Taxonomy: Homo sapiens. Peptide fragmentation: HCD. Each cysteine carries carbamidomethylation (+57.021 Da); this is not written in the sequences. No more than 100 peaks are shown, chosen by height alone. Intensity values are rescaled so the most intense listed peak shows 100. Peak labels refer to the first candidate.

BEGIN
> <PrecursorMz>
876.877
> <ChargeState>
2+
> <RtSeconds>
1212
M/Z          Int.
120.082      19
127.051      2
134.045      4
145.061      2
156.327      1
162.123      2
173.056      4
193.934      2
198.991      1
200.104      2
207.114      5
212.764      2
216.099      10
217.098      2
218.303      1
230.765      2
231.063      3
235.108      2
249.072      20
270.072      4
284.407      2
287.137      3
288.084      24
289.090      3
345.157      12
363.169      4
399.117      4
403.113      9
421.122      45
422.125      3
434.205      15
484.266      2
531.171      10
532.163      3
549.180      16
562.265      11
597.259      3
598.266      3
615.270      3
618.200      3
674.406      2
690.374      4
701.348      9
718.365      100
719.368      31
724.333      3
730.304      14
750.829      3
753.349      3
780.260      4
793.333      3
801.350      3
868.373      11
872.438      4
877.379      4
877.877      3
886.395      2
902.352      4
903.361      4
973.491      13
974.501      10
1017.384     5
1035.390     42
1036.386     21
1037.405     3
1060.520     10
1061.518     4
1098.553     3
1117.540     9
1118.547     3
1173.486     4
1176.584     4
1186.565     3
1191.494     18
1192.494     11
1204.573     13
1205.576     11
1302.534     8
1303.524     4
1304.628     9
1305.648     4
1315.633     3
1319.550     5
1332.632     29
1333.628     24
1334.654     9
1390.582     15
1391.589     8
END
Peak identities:
134.045 y1 +D
249.072 y2 +D
421.122 y4 +N[+0.9840]G
549.180 y5 +Q
780.260 y8 +SGS
1035.390 y11 +PGT
1191.494 y12 +R
1319.550 y13 +Q
1390.582 y14 +A
235.108 b2 +FS
363.169 b3 +Q
434.205 b4 +A
562.265 b5 +Q
718.365 b6 +R
872.438 b8 +PG
973.491 b9 +T
1060.520 b10 +S
1117.540 b11 +G
1204.573 b12 +S
1332.632 b13 +Q
724.333 b14^2 +N[+0.9840]
231.063 y2-H2O
288.084 y3-H2O
403.113 y4-H2O
531.171 y5-H2O
618.200 y6-H2O
1017.384 y11-H2O
1173.486 y12-H2O
1302.534 y13-NH3
217.098 b2-H2O
345.157 b3-H2O
1186.565 b12-H2O
801.350 b16-H2O^2
207.114 a2
690.374 a6
1176.584 a12
1304.628 a13
127.051 internal SG-H2O
145.061 internal SG
173.056 internal N[+0.9840]G
200.104 internal QA
216.099 internal SQ
287.137 internal SQA
484.266 internal QAQR
120.082 F immonium
289.090 y3-H2O isotope
422.125 y4 isotope
719.368 b6 isotope
974.501 b9 isotope
1036.386 y11 isotope
1061.518 b10 isotope
1118.547 b11 isotope
1192.494 y12 isotope
1205.576 b12 isotope
1333.628 b13 isotope
1391.589 y14 isotope
Best candidate: FSQAQRPGTSGSQN[+0.9840]GDD
Est. probability: 99%
PTMs: deamidation on N14
Monoisotopic mass: 1751.7347 Da
Share of listed intensity explained: 85%
Observed mass: 1751.739 Da